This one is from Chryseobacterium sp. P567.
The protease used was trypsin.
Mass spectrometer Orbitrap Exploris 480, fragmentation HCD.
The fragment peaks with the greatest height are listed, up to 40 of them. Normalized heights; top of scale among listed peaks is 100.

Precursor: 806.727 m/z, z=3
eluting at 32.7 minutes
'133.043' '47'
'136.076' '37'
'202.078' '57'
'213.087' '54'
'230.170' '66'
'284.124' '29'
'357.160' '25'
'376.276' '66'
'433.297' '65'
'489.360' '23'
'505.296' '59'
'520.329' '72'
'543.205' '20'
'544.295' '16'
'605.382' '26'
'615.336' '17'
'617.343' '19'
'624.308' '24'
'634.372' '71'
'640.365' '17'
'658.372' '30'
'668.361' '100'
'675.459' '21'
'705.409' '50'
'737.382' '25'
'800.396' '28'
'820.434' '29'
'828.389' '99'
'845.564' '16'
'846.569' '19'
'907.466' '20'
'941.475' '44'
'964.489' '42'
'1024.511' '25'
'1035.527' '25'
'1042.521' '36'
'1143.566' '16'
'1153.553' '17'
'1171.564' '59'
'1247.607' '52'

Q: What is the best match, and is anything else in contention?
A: {"(+229.16)-FGAYC(+57.02)LTEPDAGSDANSGK(+229.16)": 0.99}

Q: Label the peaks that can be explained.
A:
  376.28 y1 +K(+229.16)
  433.30 y2 +G
  520.33 y3 +S
  634.37 y4 +N
  705.41 y5 +A
  820.43 y6 +D
  907.47 y7 +S
  964.49 y8 +G
  1035.53 y9 +A
  1247.61 y11 +PD
  624.31 y11++
  505.30 b3 +(+229.16)-FGA
  668.36 b4 +Y
  828.39 b5 +C(+57.02)
  941.48 b6 +L
  1042.52 b7 +T
  1171.56 b8 +E
  617.34 y4-NH3
  1024.51 b7-H2O
  1153.55 b8-H2O
  640.37 a4
  800.40 a5
  1143.57 a8
  213.09 internal-PD
  284.12 internal-PDA
  543.21 internal-PDAGSD
  133.04 C(cam) immonium
  136.08 Y immonium
  230.17 whole tag

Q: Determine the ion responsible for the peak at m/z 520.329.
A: The ion observed at m/z 520.329 is y3. It represents the last 3 residues (SGK), charge 1+.

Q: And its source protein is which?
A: Acyl-CoA dehydrogenase (AOB46_11040, A0A0N1KSR3, Chryseobacterium indologenes), residues 142 to 160 (not unique: other genes encoding it, 5).

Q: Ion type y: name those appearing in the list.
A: y1, y2, y3, y4, y5, y6, y7, y8, y9 and y11.